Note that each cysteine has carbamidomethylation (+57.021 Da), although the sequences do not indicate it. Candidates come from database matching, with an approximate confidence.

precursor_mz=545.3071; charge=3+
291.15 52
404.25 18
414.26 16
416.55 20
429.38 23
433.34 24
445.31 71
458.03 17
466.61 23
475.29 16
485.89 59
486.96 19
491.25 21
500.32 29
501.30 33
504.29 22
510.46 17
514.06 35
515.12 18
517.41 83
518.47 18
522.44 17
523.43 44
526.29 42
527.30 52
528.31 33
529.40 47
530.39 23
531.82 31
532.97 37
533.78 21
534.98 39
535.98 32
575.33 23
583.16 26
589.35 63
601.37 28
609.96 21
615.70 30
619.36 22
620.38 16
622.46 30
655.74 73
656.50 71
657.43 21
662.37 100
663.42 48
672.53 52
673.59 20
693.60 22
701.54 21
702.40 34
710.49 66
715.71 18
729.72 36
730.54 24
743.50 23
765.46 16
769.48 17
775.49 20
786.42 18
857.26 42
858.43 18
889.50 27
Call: TLTATLPAYLNALSGK
Match confidence: near certain, 99%
Mods: none; Matched intensity: 24%; Cleavages seen: 8 of 15; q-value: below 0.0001
Annotated peaks: 291.15 (y(3)), 404.25 (y(4)), 475.29 (y(5)), 589.35 (y(6)), 702.40 (y(7)), 433.34 (y(8) 2+), 517.41 (y(10) 2+), 710.49 (y(14) 2+), 601.37 (b(6)), 769.48 (b(8)), 523.43 (b(10) 2+), 672.53 (b(13) 2+)

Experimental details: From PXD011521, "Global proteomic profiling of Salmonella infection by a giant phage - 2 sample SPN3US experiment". The peptides result from digestion with trypsin. These spectra were measured on LTQ Orbitrap Velos. Fragments were measured at unit resolution, so match them within 0.5 m/z.